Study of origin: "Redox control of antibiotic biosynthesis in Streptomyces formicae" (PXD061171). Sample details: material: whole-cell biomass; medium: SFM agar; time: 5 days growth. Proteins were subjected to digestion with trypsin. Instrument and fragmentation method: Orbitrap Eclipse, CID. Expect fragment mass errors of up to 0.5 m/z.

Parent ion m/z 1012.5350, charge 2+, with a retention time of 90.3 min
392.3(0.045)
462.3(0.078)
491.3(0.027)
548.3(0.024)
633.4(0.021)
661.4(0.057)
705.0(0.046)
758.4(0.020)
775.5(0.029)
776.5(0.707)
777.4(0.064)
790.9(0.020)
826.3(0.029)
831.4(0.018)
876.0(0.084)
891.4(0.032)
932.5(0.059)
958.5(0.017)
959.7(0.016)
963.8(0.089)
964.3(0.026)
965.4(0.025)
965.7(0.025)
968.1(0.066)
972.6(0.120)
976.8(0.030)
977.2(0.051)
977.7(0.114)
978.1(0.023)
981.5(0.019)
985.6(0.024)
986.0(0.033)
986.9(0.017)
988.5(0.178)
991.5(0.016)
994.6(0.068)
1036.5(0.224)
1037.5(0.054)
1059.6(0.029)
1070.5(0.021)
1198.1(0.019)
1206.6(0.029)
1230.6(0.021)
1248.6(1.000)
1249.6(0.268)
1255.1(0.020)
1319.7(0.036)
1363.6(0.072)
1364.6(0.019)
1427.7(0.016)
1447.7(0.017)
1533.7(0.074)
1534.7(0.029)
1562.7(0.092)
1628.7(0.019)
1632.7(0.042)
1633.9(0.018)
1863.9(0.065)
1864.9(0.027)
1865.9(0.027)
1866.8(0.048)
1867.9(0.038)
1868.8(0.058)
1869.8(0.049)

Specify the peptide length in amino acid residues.
The peptide has 16 residues.

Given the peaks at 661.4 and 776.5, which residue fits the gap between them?
Observed 115.1, residue mass 115.0, matched to aspartate (D).

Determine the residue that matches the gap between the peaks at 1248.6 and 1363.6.
The peaks are 115.0 apart, matching aspartate (D) with residue mass 115.0.

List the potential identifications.
[TMTpro]-SVGLDPDAFIQDSLSR
Chance of being right: 99%

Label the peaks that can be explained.
  1248.6 y11
  776.5 b5
  1249.6 y11 M+1
  1036.5 y9
  988.5 b7
  1562.7 b12
  462.3 y4
  1533.7 y14
  1363.6 y12
  777.4 b5 M+1
  661.4 b4
  1037.5 y9 M+1
  392.3 b1
  1319.7 b10
  1059.6 b8
  1206.6 b9
  491.3 b2
  548.3 b3
  633.4 a4
  1230.6 y11-H2O
  758.4 b5-H2O
  1364.6 y12 M+1
  1447.7 b11